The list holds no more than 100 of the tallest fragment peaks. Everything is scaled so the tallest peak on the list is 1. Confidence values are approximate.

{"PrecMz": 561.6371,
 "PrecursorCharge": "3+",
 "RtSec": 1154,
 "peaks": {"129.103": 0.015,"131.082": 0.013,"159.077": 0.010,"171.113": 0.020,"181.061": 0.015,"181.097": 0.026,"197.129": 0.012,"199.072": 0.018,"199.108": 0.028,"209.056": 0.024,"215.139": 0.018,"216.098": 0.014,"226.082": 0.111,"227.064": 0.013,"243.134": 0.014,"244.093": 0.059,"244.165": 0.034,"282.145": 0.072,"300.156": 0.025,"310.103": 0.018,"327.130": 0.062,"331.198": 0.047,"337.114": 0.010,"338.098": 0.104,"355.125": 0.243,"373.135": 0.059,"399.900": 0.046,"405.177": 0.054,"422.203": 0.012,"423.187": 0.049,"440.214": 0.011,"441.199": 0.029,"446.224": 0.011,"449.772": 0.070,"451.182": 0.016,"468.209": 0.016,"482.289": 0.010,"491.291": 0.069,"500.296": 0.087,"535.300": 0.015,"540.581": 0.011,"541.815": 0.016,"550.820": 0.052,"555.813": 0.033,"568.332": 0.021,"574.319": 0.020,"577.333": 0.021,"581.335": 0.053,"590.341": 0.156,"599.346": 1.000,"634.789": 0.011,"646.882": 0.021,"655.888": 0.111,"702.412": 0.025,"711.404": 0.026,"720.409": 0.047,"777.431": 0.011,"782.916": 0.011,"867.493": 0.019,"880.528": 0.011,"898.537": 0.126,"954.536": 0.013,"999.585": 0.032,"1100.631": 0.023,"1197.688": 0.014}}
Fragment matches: 129.103 y1-18; 171.113 int. PT-28; 181.097 int. PT-18; 197.129 int. PV; 199.108 int. PT; 215.139 int. EL-28; 216.098 a2; 226.082 b2-18; 227.064 b2-17; 243.134 int. EL; 244.093 b2; 244.165 y2; 282.145 int. PTT-18; 300.156 int. PTT; 331.198 y3; 355.125 b3-18; 373.135 b3; 446.224 y4; 449.772 y8^2+; 468.209 b4-18; 491.291 y9-18^2+; 500.296 y9^2+; 541.815 y10-18^2+; 550.820 y10^2+; 574.319 y5; 590.341 y11-18^2+; 599.346 y11^2+; 646.882 y12-18^2+; 655.888 y12^2+; 702.412 y6; 711.404 y13-18^2+; 720.409 y13^2+; 777.431 y14^2+; 880.528 y8-18; 898.537 y8; 999.585 y9; 1100.631 y10; 1197.688 y11
Top candidate: ENELPTTPVKKDSPK, probability 99%
Chemical formula: C73H123N19O26
Calculated monoisotopic mass: 1681.8887 Da
Neutral mass: 1681.889 Da
Order not fixed by the main ion series: P8-V9, P14-K15

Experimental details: Experimental condition: run type: standard. Dissociation method: HCD. Origin: chemical peptide synthesis.